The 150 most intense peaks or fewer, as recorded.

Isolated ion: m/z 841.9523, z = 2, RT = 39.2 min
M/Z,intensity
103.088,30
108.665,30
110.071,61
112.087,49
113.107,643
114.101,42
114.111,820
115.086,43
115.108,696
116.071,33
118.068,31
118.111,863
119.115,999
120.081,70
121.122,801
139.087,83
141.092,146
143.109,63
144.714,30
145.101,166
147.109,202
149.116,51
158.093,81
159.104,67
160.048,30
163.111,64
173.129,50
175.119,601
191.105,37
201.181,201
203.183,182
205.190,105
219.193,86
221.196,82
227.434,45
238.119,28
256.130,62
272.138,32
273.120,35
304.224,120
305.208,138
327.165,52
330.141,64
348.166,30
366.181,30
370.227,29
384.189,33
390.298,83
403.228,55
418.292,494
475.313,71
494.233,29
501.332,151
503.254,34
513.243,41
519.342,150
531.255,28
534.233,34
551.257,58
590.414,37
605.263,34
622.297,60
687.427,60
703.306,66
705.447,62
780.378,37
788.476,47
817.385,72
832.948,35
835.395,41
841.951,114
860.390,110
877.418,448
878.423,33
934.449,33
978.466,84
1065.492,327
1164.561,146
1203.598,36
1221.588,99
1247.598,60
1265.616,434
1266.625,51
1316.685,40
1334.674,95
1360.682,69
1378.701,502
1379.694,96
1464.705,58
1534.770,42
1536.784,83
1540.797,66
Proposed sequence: [iTRAQ8plex]-LTVSTPGTAGFGDR
Assignment confidence: firm
Modifications: an iTRAQ 8-plex tag on the N-terminus
Mass error: -2.5 ppm
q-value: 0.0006
Order not fixed by the main ion series: G7-T8, F11-D13
Ion assignments: 175.119 [y1] | 494.233 [y4] | 551.257 [y5] | 622.297 [y6] | 780.378 [y8] | 877.418 [y9] | 978.466 [y10] | 1065.492 [y11] | 1164.561 [y12] | 1265.616 [y13] | 418.292 [b1] | 519.342 [b2] | 705.447 [b4] | 158.093 [y1-NH3] | 272.138 [y2-H2O] | 273.120 [y2-NH3] | 330.141 [y3-NH3] | 534.233 [y5-NH3] | 605.263 [y6-NH3] | 860.390 [y9-NH3] | 1247.598 [y13-H2O] | 501.332 [b2-H2O] | 687.427 [b4-H2O] | 788.476 [b5-H2O] | 390.298 [a1] | 590.414 [a3] | 832.948 [precursor-H2O++] | 841.951 [precursor++] | 238.119 [internal TPG-H2O] | 256.130 [internal TPG] | 327.165 [internal PGTA] | 384.189 [internal PGTAG] | 531.255 [internal PGTAGF] | 112.087 [immonium R-NH3] | 113.107 [reporter ion] | 114.111 [reporter ion] | 115.108 [reporter ion] | 118.111 [reporter ion] | 119.115 [reporter ion] | 121.122 [reporter ion] | 878.423 [y9 isotope] | 1266.625 [y13 isotope]

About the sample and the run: The sample material stems from Capra hircus. Sample conditions: strain: Anhui white goat; material: ovary; itraq mix: prepubertal and pubertal ovaries. Digestion was done with trypsin. MS/MS acquired on Q Exactive HF.